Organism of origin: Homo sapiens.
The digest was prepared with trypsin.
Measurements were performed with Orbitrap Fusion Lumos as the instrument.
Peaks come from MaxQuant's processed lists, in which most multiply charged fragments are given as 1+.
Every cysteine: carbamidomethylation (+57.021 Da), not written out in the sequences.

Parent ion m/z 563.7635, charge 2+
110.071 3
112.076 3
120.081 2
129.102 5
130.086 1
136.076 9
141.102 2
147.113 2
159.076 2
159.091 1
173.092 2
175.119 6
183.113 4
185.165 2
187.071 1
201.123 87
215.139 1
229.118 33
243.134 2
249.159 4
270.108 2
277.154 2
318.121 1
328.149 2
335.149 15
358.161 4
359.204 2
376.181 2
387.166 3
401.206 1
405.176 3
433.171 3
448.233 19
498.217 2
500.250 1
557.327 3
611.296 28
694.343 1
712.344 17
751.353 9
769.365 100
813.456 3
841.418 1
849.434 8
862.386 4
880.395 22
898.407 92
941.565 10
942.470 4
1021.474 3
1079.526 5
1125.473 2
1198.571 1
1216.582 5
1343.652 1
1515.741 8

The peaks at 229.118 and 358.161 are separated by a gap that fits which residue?
The residue mass of glutamate (E) is 129.043, which matches the gap of 129.043.

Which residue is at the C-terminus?
R, that is, arginine.

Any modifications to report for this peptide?
None.

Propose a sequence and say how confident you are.
  DLEGTYLCR (confidence 99%)

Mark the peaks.
136.08 is immonium Y | 159.08 is int GT | 175.12 is y1 | 187.07 is int EG | 201.12 is a2 | 215.14 is int LE-CO | 229.12 is b2 | 243.13 is int LE | 249.16 is int YL-CO | 277.15 is int YL | 318.12 is y2-NH3 | 335.15 is y2 | 358.16 is b3 | 376.18 is y6-H2O²⁺ | 448.23 is y3 | 498.22 is b5-H2O | 611.30 is y4 | 712.34 is y5 | 751.35 is y6-H2O | 769.37 is y6 | 880.40 is y7-H2O | 898.41 is y7